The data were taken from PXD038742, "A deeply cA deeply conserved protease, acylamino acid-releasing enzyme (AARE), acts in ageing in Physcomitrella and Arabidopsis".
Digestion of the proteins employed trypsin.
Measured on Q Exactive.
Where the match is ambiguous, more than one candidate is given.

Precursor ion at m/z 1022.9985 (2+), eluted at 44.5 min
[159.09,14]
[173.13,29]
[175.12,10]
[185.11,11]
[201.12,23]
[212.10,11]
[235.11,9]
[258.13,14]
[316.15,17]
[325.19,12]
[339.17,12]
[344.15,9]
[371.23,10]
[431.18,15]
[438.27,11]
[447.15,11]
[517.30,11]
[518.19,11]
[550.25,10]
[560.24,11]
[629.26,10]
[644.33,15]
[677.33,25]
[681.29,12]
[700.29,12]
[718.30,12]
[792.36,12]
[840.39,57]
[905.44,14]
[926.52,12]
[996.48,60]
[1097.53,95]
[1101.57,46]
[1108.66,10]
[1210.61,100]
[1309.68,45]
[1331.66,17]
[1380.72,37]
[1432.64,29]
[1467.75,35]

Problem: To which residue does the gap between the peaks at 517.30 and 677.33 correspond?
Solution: The residue mass of cysteine (C) with carbamidomethylation is 160.03, which matches the gap of 160.03.

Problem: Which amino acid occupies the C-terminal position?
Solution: Lysine, K.

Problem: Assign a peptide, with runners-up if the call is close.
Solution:
- SLDDFSAVITGVYC[Carbamidomethyl]QELK (99%)

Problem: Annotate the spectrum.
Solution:
- 1210.61: y10
- 1097.53: y9
- 996.48: y8
- 840.39: y6
- 1309.68: y11
- 1380.72: y12
- 1467.75: y13
- 173.13: a2
- 677.33: y5
- 201.12: b2
- 316.15: b3
- 431.18: b4
- 718.30: b7-H2O
- 517.30: y4
- 560.24: b5-H2O
- 371.23: y3-H2O
- 344.15: internal-LDD
- 235.11: internal-FS

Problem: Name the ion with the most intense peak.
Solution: m/z 1210.61 is labelled y10, which refers to the last 10 residues (ITGVYCQELK), charge 1+.